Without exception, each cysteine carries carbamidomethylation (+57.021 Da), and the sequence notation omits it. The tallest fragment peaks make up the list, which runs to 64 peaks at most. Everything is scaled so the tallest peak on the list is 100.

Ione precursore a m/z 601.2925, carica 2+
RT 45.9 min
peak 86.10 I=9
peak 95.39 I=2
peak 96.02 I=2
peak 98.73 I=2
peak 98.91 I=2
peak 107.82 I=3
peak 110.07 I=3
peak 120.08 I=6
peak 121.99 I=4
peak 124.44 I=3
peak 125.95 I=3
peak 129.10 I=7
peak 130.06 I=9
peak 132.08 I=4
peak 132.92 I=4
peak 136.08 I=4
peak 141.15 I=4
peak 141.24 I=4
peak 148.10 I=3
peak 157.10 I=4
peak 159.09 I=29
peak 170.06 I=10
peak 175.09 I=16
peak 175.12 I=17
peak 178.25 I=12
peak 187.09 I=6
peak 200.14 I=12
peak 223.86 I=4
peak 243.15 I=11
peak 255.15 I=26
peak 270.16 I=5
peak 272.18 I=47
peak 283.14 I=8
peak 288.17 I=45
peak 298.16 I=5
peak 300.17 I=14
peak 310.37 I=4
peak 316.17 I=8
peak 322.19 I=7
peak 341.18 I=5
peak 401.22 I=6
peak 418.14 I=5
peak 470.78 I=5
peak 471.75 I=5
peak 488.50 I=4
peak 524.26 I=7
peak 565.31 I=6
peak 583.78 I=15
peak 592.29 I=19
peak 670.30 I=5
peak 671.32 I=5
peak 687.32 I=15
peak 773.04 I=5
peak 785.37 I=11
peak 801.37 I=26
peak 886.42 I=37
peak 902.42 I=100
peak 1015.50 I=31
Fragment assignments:
175.12 y1+ +R
322.19 y2+ +F
524.26 y3+ +W(ox)
687.32 y4+ +Y
801.37 y5+ +N
902.42 y6+ +T
1015.50 y7+ +L
300.17 b2+ +WL
401.22 b3+ +T
670.30 y4-NH3+
272.18 a2+
592.29 parent-H2O++
86.10 L/I immonium
120.08 F immonium
136.08 Y immonium
159.09 W immonium
Peptide call: WLTNYW(ox)FR, probability 45%; or WITNYW(ox)FR, probability 45%

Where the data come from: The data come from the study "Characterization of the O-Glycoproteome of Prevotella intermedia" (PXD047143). organism=Prevotella intermedia ATCC 25611 = DSM 20706. Sample conditions: strain: ATCC 25611. Enzymatic digestion was performed using trypsin. Instrument used: Orbitrap Fusion Lumos.